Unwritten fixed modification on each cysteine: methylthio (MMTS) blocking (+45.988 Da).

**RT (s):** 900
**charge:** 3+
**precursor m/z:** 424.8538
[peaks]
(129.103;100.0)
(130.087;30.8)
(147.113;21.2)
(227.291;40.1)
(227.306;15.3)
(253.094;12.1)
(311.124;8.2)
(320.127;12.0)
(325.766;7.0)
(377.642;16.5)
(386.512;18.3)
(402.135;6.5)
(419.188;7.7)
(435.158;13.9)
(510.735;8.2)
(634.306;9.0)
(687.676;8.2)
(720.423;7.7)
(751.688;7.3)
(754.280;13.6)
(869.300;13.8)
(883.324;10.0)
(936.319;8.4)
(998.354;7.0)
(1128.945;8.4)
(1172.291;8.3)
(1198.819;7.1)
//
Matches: {"DHRDDDDEKK": "very high, 99%"}
Chemical formula: C49H77N17O23 | Calculated mass: 1271.5378 Da | Error: +1.4 ppm | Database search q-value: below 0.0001 | Measured neutral mass: 1271.540 Da | Residues the ladder does not order: R3-D5
Ion assignments:
  129.103 y_1-H2O+
  130.087 y_1-NH3+
  147.113 y_1+
  253.094 b_2+
  311.124 b_5-H2O++
  320.127 b_5++
  377.642 b_6++
  386.512 y_9+++
  435.158 b_7++
  510.735 y_8++
  634.306 y_5+
  754.280 b_6+
  869.300 b_7+
  998.354 b_8+

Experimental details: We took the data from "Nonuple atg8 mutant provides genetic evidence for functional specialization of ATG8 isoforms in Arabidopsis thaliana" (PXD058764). In terms of species, the sample is from Arabidopsis thaliana. Sample conditions: strain: Col-0; material: seedlings, 7-day-old; extract: streptavidin pull-down of biotinylated proteins, on-bead trypsin digest. Digested with trypsin. The spectra come from Orbitrap Exploris 480, and fragmentation was by HCD.